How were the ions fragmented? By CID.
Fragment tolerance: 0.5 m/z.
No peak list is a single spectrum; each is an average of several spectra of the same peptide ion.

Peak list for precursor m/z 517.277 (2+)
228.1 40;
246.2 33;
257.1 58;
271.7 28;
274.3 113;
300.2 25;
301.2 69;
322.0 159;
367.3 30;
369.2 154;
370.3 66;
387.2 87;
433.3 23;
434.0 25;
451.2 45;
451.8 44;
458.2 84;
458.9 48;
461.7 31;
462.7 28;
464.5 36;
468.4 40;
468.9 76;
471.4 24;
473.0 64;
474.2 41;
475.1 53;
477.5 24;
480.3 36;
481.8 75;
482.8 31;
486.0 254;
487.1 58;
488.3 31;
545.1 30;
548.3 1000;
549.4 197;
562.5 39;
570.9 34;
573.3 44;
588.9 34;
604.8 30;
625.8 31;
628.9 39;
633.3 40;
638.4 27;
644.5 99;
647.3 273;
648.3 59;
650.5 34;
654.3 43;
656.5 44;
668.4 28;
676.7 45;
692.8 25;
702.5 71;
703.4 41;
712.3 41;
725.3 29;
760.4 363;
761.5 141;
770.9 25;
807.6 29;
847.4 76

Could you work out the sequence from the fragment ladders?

With a charge of 2+, the precursor at m/z 517.277 amounts to 1032.539 Da as a neutral molecule.

y ladder (C-terminus first), start = water + proton (19.018):
y2 322.0: +303.0 = a mass that would fit F + R, or M(+15.99) + R
y3 451.2: +129.2 = E
y4 548.3: +97.1 = P
y5 647.3: +99.0 = V
y6 760.4: +113.1 = L/I
y7 847.4: +87.0 = S
What is left from the last y ion to MH+: 186.1 = W

b ladder (N-terminus first), start = proton (1.007):
b ion 387.2: +386.2 = an open gap
b ion 712.3: +325.1 = an open gap
Taking water and the last b ion from MH+ leaves 303.2 = a mass that would fit F + R, or M(+15.99) + R

Reading, N- to C-terminus: WSLVPE(303.0 Da) (unresolved stretches are given as masses). Any L could be I.

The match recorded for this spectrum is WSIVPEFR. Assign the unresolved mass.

- FR: calculated 303.170, observed 303.0
Peptide mass: 1032.539 Da (calculated).

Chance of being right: 0.99
Annotated peaks: {"548.3": "y4", "760.4": "y6", "647.3": "y5", "549.4": "y4 iso1", "322.0": "y2", "369.2": "b3-H2O", "761.5": "y6 iso1", "387.2": "b3", "458.2": "a4", "847.4": "y7", "648.3": "y5 iso1", "451.2": "y3", "712.3": "b6"}